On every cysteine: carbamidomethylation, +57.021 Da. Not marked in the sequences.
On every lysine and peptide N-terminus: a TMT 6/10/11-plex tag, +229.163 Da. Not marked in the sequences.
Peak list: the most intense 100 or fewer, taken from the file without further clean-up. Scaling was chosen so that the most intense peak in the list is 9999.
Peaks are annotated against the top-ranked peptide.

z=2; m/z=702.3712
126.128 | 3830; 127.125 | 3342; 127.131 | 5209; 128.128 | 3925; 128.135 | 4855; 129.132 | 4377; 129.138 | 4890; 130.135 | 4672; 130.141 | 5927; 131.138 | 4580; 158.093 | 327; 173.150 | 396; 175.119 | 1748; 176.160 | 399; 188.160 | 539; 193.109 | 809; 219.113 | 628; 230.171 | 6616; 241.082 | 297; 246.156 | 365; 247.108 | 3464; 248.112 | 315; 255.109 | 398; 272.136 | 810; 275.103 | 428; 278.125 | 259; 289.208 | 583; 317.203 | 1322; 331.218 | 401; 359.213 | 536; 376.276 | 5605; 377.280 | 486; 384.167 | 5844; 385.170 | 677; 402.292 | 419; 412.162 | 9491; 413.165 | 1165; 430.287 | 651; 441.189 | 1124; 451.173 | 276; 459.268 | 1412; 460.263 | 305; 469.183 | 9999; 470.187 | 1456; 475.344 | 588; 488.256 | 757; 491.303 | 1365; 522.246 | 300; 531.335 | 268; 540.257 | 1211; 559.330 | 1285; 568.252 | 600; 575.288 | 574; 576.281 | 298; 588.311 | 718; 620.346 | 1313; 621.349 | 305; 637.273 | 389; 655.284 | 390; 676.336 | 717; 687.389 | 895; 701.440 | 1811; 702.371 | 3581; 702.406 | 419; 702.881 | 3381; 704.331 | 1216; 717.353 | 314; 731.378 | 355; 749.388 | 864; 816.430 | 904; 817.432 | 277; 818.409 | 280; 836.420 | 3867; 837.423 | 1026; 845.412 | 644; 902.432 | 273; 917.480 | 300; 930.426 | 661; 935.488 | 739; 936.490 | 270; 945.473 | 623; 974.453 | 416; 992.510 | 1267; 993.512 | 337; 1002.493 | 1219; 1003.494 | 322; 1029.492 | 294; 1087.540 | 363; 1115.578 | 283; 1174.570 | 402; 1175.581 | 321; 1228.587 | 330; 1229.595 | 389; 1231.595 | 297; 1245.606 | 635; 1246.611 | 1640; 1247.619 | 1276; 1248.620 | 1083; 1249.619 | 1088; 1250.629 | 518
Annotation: 175.119 (y1 +R) | 459.268 (y4 +GLN) | 588.311 (y5 +E) | 717.353 (y6 +E) | 845.412 (y7 +Q) | 974.453 (y8 +E) | 1087.540 (y9 +I) | 317.203 (b1 +S) | 430.287 (b2 +I) | 559.330 (b3 +E) | 687.389 (b4 +Q) | 816.430 (b5 +E) | 945.473 (b6 +E) | 1002.493 (b7 +G) | 1115.578 (b8 +L) | 158.093 (y1-NH3) | 272.136 (y2-NH3) | 289.208 (a1) | 402.292 (a2) | 531.335 (a3) | 917.480 (a6) | 702.371 (parent(2+)) | 230.171 (cleaved tag) | 126.128 (reporter) | 127.125 (reporter) | 127.131 (reporter) | 128.128 (reporter) | 128.135 (reporter) | 129.132 (reporter) | 129.138 (reporter) | 130.135 (reporter) | 130.141 (reporter) | 131.138 (reporter) | 817.432 (b5 M+1) | 1003.494 (b7 M+1)
Assignment: SIEQEEGLNR (confident, 99%)
Formula: C55[13C]4H99N16[15N]O22 | Intensity explained: 47% | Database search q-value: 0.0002 | Neutral mass: 1402.728 Da | Cleavage: one end was not made by the enzyme | Order not shown by the fragments: none

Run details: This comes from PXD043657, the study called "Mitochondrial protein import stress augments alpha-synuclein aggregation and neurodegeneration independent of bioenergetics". The material is from Mus musculus. Recorded for this sample: material: spinal cord, Triton X-100 insoluble fraction; extract: 0.5% Triton X-100 insoluble fraction. The proteins underwent trypsin digestion. The experiment used Orbitrap Fusion Lumos as its mass spectrometer.